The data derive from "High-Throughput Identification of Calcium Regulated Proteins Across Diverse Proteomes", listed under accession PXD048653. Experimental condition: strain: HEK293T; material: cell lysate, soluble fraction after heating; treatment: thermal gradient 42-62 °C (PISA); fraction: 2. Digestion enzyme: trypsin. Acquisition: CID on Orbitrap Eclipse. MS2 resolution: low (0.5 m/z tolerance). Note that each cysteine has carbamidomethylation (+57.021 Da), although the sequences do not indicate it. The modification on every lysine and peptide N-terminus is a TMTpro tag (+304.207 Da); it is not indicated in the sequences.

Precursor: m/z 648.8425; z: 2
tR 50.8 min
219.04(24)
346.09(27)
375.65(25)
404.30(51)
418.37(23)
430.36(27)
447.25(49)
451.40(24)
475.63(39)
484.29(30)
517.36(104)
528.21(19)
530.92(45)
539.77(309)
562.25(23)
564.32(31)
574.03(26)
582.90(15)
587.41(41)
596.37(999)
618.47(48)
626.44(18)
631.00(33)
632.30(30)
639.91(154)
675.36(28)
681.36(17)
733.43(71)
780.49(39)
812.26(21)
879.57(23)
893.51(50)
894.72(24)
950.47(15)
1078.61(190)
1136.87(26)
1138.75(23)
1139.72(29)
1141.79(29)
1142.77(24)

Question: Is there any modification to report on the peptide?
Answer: No modifications to list.

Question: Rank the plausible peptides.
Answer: VITDCGQLS
Estimated confidence: 95%

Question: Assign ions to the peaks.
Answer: 1078.61 b7 | 639.91 precursor-18^2 | 517.36 b2 | 733.43 b4 | 618.47 b3 | 780.49 y7 | 564.32 y5 | 950.47 b6

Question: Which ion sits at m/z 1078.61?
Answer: mz=1078.61; ion=b7; description=the first 7 residues (VITDCGQ), charge 1+

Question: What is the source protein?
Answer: Peptidyl-prolyl cis-trans isomerase F, mitochondrial (PPIF, P30405), residues 199 to 207.

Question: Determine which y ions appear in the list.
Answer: y5 and y7.